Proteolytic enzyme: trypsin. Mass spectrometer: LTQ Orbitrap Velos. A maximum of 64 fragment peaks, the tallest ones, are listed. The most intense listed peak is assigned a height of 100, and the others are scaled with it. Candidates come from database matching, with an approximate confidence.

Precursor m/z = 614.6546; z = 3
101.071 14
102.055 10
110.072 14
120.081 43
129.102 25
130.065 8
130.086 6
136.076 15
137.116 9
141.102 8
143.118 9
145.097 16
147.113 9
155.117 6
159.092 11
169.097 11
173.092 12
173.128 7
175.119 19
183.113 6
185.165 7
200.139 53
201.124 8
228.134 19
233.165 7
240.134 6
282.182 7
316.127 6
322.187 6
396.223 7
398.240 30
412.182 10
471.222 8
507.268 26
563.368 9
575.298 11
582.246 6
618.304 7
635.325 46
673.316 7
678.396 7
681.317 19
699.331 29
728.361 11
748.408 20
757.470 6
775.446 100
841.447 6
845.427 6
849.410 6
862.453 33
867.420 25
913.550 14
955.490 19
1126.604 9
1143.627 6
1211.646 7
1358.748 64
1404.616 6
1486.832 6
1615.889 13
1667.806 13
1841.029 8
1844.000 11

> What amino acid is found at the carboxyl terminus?
R, arginine.

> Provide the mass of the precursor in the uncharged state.
Computed: 1840.942 Da. Method: (m/z − 1.00728) × 3.

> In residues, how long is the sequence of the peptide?
17 residues in total.

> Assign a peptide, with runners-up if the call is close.
* TPGEQSVPALNLQNAFR | 99%

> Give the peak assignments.
635.325: y5 | 120.081: imm(F) | 862.453: y7 | 699.331: b7 | 507.268: y4 | 867.420: b9 | 748.408: y6 | 175.119: y1 | 228.134: a3 | 681.317: b7-H2O | 101.071: imm(Q) | 102.055: imm(E) | 412.182: PGEQ internal | 1126.604: y10-NH3 | 396.223: PALN internal | 282.182: PAL internal | 618.304: y5-NH3 | 1143.627: y10 | 322.187: y2 | 845.427: y7-NH3 | 849.410: b9-H2O | 582.246: b6-H2O

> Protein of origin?
FACT complex subunit (A0A8V0X2U7), residues 273 to 289.

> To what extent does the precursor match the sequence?
Error in ppm: -0.6 (calculated m/z 614.6550).